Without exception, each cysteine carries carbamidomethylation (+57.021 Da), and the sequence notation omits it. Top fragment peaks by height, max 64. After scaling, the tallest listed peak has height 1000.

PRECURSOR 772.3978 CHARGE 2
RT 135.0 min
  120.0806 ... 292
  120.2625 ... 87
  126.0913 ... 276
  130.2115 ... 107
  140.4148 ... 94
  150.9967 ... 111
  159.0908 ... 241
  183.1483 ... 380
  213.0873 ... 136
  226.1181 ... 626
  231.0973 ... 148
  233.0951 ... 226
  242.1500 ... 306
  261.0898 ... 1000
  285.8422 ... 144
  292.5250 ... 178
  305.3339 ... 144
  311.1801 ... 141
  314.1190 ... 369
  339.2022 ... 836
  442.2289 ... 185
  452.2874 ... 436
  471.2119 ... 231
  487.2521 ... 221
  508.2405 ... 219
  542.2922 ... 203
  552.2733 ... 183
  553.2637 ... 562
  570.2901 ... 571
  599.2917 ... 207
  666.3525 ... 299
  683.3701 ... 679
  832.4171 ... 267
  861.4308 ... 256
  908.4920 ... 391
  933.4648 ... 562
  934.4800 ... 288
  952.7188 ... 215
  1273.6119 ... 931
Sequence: QIDNVIPQLIMEM
Chance of being right: 85%
Modifications: none; Elemental formula: C67H114N16O21S2; Matched intensity: 48%; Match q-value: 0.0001; Peptide ends: one end was not made by the enzyme; Residues the ladder does not order: Q1-I2, D3-N4, P7-Q8, L9-M13
Peak assignments: 261.0898 y2-18, 339.2022 int IPQ, 683.3701 b6, 570.2901 b5, 553.2637 b5-17, 452.2874 int IPQL, 908.4920 b8, 242.1500 b2, 666.3525 b6-17, 861.4308 y7, 471.2119 b4, 542.2922 a5, 442.2289 int IDNV, 552.2733 b5-18

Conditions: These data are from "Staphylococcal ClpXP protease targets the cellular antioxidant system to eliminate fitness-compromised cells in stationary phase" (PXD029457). Organism of origin: Staphylococcus aureus. Cleaved with trypsin. The measurements were made on Orbitrap Fusion Lumos.